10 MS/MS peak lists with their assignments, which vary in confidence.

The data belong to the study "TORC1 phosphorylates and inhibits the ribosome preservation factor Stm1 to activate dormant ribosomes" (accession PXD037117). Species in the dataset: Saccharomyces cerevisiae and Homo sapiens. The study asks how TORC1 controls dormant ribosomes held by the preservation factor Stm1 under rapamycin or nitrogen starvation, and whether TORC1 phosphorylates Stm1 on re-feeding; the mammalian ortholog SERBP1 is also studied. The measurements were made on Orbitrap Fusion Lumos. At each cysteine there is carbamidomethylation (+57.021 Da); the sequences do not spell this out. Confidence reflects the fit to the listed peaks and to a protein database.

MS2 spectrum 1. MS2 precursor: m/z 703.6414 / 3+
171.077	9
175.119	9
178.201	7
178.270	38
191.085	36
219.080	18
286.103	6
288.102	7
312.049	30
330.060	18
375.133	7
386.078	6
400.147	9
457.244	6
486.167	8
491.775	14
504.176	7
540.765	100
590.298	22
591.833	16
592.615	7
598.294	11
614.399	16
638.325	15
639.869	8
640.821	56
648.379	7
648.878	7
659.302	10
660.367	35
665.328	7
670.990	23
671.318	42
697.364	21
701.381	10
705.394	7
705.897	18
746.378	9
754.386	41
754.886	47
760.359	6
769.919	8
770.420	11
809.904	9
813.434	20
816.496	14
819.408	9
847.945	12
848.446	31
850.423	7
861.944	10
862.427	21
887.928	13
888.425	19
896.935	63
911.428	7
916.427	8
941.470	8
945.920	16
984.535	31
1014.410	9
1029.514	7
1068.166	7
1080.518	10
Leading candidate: SMS(ph)SENITVPRS(ph)PTSLSR, probability 95%
Monoisotopic mass: 2107.9011 Da
Bonds covered: 9 of 17
Annotated peaks:
- y1, 175.119
- a2, 191.085
- b2, 219.080
- b3-H3PO4, 288.102
- b4-H3PO4, 375.133
- b3, 386.078
- y9-H3PO4^2, 491.775
- b5-H3PO4, 504.176
- y9^2, 540.765
- y10^2, 590.298
- y11-H3PO4^2, 591.833
- y11^2, 640.821
- y12-H3PO4^2, 648.379
- y12-H3PO4^2 iso1, 648.878
- y6, 660.367
- y12^2, 697.364
- y13-H3PO4^2, 705.394
- y13^2, 754.386
- y13^2 iso1, 754.886
- y14-H3PO4^2, 769.919
- y14-H3PO4^2 iso1, 770.420
- y14-H2O^2, 809.904
- y15-H3PO4^2, 813.434
- y15^2, 862.427
- y16-H3PO4^2, 896.935
- y16^2, 945.920
- y9, 1080.518

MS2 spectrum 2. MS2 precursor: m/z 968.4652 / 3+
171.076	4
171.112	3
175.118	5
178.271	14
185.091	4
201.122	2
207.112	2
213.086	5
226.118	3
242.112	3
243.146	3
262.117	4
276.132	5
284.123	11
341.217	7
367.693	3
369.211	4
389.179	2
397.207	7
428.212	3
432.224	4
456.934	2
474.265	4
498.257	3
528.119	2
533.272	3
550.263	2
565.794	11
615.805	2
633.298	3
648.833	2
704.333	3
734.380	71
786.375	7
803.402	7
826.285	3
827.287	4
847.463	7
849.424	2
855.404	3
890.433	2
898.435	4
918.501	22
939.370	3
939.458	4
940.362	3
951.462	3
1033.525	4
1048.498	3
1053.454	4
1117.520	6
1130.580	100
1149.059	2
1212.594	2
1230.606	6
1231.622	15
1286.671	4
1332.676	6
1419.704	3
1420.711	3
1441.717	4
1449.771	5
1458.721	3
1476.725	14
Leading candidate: AVFNTGNVSGTS(ph)IVGSTTPDALPYGIER, probability 90%; or AVFNTGNVSGT(ph)SIVGSTTPDALPYGIER, probability 5%
Monoisotopic mass: 2902.3750 Da
Bonds covered: 18 of 27
Annotated peaks (first sequence):
- b2, 171.112
- y1, 175.118
- int. PD-CO, 185.091
- int. PD, 213.086
- int. FN, 262.117
- int. PDA, 284.123
- y6^2, 367.693
- int. PDAL, 397.207
- b4, 432.224
- y4, 474.265
- b5, 533.272
- y10^2, 565.794
- b7, 704.333
- y6, 734.380
- b8-NH3, 786.375
- b8, 803.402
- y7, 847.463
- b9, 890.433
- y8, 918.501
- y9, 1033.525
- b11, 1048.498
- b12-H3PO4, 1117.520
- y10, 1130.580
- b13-H3PO4, 1230.606
- y11, 1231.622
- y12, 1332.676
- y13, 1419.704
- y13 iso1, 1420.711
- y14-H2O, 1458.721
- y14, 1476.725

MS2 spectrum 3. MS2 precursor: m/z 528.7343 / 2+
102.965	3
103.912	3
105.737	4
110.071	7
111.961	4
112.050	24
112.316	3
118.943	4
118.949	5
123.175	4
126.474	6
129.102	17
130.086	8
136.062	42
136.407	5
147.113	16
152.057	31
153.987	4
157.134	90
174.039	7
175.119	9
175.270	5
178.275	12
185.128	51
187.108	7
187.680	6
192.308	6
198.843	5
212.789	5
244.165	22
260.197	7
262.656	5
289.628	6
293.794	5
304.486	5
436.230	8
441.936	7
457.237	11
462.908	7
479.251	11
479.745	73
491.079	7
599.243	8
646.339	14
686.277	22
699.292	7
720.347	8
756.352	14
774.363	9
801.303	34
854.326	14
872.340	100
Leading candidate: ALADSS(ph)STPK, probability 35%; or ALADSSS(ph)TPK, probability 30%; or ALADSSST(ph)PK, probability 25%; or ALADS(ph)SSTPK, probability 5%
Annotated peaks (first sequence):
- y1-H2O, 129.102
- y1-NH3, 130.086
- y1, 147.113
- a2, 157.134
- b2, 185.128
- y2, 244.165
- prec-H3PO4^2, 479.745
- y5, 599.243
- y6, 686.277
- y8-H3PO4, 774.363
- y7, 801.303
- y8-H2O, 854.326
- y8, 872.340

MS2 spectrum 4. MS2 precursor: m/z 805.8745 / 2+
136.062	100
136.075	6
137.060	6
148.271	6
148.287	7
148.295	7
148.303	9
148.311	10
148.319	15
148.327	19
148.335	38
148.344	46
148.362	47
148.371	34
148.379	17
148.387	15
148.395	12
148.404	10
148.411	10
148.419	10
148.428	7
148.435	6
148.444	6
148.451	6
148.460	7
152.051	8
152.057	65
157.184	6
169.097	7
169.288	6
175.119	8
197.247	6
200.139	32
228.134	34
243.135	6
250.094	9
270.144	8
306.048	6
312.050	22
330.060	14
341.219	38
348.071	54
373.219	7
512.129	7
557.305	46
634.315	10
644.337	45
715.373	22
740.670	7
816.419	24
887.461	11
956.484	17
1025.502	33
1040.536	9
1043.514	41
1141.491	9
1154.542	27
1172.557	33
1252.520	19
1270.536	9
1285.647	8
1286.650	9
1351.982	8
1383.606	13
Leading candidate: NLLESS(ph)ATASPSPTR, probability 98%
Monoisotopic mass: 1609.7349 Da
Bonds covered: 9 of 14
Annotated peaks:
- y1, 175.119
- a2, 200.139
- b2, 228.134
- b3, 341.219
- y3, 373.219
- y6, 644.337
- y7, 715.373
- y8, 816.419
- y9, 887.461
- y11-H3PO4, 1043.514
- y11, 1141.491
- y12-H3PO4, 1172.557
- y12-H2O, 1252.520
- y12, 1270.536
- y13-H3PO4, 1285.647
- y13-H3PO4 iso1, 1286.650
- y13, 1383.606

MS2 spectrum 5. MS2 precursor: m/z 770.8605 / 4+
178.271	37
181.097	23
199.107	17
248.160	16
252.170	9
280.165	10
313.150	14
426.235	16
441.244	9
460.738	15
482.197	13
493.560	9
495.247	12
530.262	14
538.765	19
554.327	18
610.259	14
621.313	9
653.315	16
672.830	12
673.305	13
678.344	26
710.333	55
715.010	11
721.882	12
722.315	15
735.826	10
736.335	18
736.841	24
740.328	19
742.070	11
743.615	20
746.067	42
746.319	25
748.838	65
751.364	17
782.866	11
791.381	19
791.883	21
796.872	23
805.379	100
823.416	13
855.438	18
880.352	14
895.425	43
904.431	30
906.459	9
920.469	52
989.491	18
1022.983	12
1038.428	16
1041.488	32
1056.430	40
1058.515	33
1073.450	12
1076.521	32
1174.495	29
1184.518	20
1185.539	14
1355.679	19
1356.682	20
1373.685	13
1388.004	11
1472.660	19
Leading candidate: HSQEQNSSSAKPSQIPTVSS(ph)PLGFEETK, probability 98%
Monoisotopic mass: 3079.4136 Da
Bonds covered: 13 of 27
Annotated peaks:
- int. PT-H2O, 181.097
- int. PT, 199.107
- y2, 248.160
- int. PSQ, 313.150
- int. PSQI, 426.235
- int. KPSQ, 441.244
- y8^2, 460.738
- b4, 482.197
- y9-H3PO4^2, 495.247
- y10-H3PO4^2, 538.765
- b5, 610.259
- y5, 653.315
- y6, 710.333
- y13^2, 736.335
- y13^2 iso1, 736.841
- b14-NH3^2, 740.328
- b14^2, 748.838
- b15-NH3^2, 796.872
- b15^2, 805.379
- y7, 823.416
- b8-H2O, 880.352
- b17-H2O^2, 895.425
- b17^2, 904.431
- y8, 920.469
- y9-H3PO4, 989.491
- b10-H2O, 1038.428
- b10, 1056.430
- y10-H3PO4, 1076.521
- y10, 1174.495
- b11, 1184.518
- b11 iso1, 1185.539
- y13-H3PO4, 1373.685

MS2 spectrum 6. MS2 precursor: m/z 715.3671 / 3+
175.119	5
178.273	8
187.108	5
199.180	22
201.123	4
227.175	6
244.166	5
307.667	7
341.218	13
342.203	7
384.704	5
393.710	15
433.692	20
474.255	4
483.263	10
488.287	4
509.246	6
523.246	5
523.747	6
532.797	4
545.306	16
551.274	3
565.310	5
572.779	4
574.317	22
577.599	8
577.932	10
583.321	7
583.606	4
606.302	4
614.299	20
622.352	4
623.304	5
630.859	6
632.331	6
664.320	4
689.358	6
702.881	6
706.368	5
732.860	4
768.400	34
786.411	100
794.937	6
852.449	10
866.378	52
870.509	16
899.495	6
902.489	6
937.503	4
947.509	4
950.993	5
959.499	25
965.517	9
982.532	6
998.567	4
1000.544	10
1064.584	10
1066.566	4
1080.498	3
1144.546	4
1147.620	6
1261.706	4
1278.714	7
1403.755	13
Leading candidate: no peptide assigned

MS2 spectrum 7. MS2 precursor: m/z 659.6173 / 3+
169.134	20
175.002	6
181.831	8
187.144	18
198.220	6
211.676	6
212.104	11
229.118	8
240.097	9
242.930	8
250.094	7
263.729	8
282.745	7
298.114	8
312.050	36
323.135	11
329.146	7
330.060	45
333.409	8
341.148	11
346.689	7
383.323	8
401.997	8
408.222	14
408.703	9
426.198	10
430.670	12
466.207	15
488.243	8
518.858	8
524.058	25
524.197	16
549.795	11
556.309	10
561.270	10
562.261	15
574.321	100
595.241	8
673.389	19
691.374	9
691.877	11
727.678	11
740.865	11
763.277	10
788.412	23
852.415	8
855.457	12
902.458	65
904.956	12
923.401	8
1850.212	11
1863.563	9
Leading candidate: not identified

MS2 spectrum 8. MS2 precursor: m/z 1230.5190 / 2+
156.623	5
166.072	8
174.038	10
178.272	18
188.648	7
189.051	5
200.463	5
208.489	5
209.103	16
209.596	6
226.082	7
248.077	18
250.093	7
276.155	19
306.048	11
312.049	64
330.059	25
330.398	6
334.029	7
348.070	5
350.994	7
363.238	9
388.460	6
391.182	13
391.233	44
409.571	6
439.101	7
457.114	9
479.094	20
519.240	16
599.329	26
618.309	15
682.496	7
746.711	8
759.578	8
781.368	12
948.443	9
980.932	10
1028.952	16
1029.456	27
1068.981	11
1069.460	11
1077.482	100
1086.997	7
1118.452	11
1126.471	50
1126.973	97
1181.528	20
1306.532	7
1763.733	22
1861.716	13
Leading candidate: HAPPPVPNETDNDS(ph)QYVQDEK, probability 65%; or HAPPPVPNET(ph)DNDSQYVQDEK, probability 35%
Annotated peaks (first sequence):
- b2, 209.103
- y2, 276.155
- y3, 391.182
- int. PPPV, 391.233
- y4, 519.240
- b6, 599.329
- y5, 618.309
- y6, 781.368
- y18-H3PO4^2, 1028.952
- y18-H3PO4^2 iso1, 1029.456
- y19-H3PO4^2, 1077.482
- y19^2, 1126.471
- y19^2 iso1, 1126.973
- prec-H3PO4^2, 1181.528
- y15-H3PO4, 1763.733
- y15, 1861.716

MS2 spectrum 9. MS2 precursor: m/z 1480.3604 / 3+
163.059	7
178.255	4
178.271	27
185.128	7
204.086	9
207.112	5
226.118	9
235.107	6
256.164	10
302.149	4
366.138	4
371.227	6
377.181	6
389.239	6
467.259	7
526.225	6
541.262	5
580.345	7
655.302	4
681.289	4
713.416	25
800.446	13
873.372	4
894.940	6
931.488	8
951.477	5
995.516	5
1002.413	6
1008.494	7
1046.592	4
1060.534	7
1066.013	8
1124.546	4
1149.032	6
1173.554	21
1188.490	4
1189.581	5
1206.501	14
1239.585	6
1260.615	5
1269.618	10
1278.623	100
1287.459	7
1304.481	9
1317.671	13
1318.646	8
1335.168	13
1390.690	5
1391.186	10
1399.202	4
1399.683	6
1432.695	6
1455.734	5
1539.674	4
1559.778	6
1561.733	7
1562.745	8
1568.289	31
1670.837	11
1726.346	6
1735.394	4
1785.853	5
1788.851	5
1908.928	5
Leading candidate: IDNNS(ph)PSYEGFPQLQIPLSQDNLNIEDKEEMSPNIEIK, probability 90%; or IDNNSPS(ph)YEGFPQLQIPLSQDNLNIEDKEEMSPNIEIK, probability 10%
Monoisotopic mass: 4438.0564 Da
Bonds covered: 19 of 37
Annotated peaks (first sequence):
- int. PQ, 226.118
- int. GFP, 302.149
- y3-H2O, 371.227
- y3, 389.239
- int. PQLQ, 467.259
- b5-H3PO4, 526.225
- int. PLSQD, 541.262
- int. PQLQI, 580.345
- int. PLSQDN, 655.302
- int. PSYEGF, 681.289
- y6, 713.416
- y7, 800.446
- b8-H3PO4, 873.372
- y15^2, 894.940
- y8, 931.488
- y16^2, 951.477
- b9-H3PO4, 1002.413
- y17^2, 1008.494
- y9, 1060.534
- y18^2, 1066.013
- y20^2, 1173.554
- y10, 1189.581
- b11-H3PO4, 1206.501
- y22-H2O^2, 1269.618
- y22^2, 1278.623
- b11-NH3, 1287.459
- b11, 1304.481
- y11, 1317.671
- y23^2, 1335.168
- y24-NH3^2, 1390.690
- y24-NH3^2 iso1, 1391.186
- y24^2, 1399.202
- y24^2 iso1, 1399.683
- y12, 1432.695
- y25^2, 1455.734
- y27-NH3^2, 1559.778
- y13, 1561.733
- y13 iso1, 1562.745
- y27^2, 1568.289
- y30-NH3^2, 1726.346
- b16-H3PO4, 1785.853
- y15, 1788.851

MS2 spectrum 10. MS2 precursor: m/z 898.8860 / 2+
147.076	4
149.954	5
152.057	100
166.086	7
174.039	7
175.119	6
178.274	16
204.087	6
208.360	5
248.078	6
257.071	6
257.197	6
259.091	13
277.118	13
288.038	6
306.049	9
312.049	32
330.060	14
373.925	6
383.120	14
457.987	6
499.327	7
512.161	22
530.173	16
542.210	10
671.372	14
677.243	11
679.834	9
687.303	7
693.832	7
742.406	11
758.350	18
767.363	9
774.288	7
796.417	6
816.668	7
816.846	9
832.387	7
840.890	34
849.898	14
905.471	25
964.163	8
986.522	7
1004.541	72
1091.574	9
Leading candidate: KKELGDAYVSS(ph)DEEF, probability 90%; or KKELGDAYVS(ph)SDEEF, probability 5%
Monoisotopic mass: 1795.7553 Da
Bonds covered: 9 of 14
Annotated peaks (first sequence):
- y1, 166.086
- b2, 257.197
- y2-H2O, 277.118
- b4, 499.327
- b6, 671.372
- b12^2, 687.303
- b7, 742.406
- b14-H3PO4^2, 767.363
- prec-H3PO4^2, 849.898
- b8, 905.471
- b9-H2O, 986.522
- b9, 1004.541
- b10, 1091.574